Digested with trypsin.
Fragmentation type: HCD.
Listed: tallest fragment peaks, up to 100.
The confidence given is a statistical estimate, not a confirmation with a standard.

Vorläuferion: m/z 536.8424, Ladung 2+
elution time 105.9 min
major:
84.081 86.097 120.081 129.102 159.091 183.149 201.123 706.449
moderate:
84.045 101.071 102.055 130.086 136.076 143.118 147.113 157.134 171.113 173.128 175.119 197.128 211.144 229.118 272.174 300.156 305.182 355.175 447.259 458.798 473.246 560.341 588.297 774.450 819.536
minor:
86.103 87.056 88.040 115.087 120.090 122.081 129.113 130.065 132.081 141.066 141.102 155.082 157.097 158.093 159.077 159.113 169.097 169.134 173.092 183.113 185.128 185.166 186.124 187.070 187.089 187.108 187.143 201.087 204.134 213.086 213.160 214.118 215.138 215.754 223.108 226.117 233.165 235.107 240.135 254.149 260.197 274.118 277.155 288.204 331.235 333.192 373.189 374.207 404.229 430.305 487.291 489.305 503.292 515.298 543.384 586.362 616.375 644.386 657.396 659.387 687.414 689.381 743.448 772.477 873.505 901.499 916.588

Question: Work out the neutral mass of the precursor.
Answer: Using (m/z − 1.00728) × 2, the mass is 1071.670 Da.

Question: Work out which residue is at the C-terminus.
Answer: It is lysine (K).

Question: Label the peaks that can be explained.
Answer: 84.08 imm. K-NH3, 86.10 imm. L/I, 129.10 a2, 130.09 y1-NH3, 136.08 imm. Y, 147.11 y1, 157.10 b2, 254.15 b3, 260.20 y2, 331.24 y3, 374.21 PIY internal, 430.31 y4, 447.26 YIVA internal, 458.80 y8 2+, 487.29 PIYI internal, 489.31 IYIV internal, 543.38 y5, 586.36 PIYIV internal, 657.40 PIYIVA internal, 706.45 y6, 819.54 y7, 916.59 y8

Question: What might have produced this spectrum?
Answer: GVPIYIVALK (very high)

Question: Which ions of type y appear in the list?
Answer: y1, y2, y3, y4, y5, y6, y7 and y8.

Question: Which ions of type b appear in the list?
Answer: b2 and b3.

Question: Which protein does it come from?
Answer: Ycf80 (ycf80, R9ZTZ5, Phaeocystis globosa), residues 291 to 300.

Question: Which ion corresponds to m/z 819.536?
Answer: m/z: 819.536 | Ion: y7 | Description: the last 7 residues (IYIVALK), charge 1+